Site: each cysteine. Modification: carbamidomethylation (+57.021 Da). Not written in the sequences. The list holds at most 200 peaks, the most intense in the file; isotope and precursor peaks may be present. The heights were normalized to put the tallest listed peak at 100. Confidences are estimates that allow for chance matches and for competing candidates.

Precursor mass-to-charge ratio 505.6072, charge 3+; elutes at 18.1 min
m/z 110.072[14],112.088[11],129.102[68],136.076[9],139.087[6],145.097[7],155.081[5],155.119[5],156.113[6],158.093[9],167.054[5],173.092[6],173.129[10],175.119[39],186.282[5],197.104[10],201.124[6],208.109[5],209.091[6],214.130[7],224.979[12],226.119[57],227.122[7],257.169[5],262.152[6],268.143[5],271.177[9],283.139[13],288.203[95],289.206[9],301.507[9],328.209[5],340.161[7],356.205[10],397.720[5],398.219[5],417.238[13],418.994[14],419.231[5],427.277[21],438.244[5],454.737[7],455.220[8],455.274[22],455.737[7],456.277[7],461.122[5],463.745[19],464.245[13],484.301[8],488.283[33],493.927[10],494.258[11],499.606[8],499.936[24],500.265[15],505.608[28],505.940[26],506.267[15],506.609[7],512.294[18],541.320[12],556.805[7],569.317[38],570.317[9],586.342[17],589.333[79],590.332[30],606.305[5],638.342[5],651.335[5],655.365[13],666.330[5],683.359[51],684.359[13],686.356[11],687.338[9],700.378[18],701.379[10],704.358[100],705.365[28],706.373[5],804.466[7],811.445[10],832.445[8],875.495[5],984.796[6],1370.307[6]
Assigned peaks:
175.119 → y1
288.203 → y2
488.283 → y4
589.333 → y5
704.358 → y6
832.445 → y7
214.130 → b2
356.205 → b4
455.274 → b5
512.294 → b6
569.317 → b7
683.359 → b8
463.745 → b10++
158.093 → y1-NH3
271.177 → y2-NH3
687.338 → y6-NH3
197.104 → b2-NH3
268.143 → b3-NH3
438.244 → b5-NH3
666.330 → b8-NH3
397.720 → b9-NH3++
454.737 → b10-H2O++
257.169 → a3
328.209 → a4
427.277 → a5
484.301 → a6
541.320 → a7
655.365 → a8
499.606 → parent-H2O+++
499.936 → parent-NH3+++
505.608 → parent+++
145.097 → TA-CO internal
155.081 → TA-H2O internal
173.092 → TA internal
112.088 → Imm-R-NH3
289.206 → y2 13C
456.277 → b5 13C
464.245 → b10++ 13C
505.940 → parent+++ 13C
570.317 → b7 13C
590.332 → y5 13C
684.359 → b8 13C
705.365 → y6 13C
706.373 → y6 13C2
Likeliest peptide: GRAAVGGNKDTAEIR 99%
Formula: C61H107N23O22
Calculated mass: 1513.7961 Da
Precursor mass error: +2.4 ppm
Matched intensity: 64%
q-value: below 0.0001
Residues whose order the peaks leave open: G1-R2, A12-E13

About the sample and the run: Species of origin: Streptomyces peucetius subsp. caesius. Digestion of the proteins employed trypsin. Instrument: Q Exactive HF, HCD.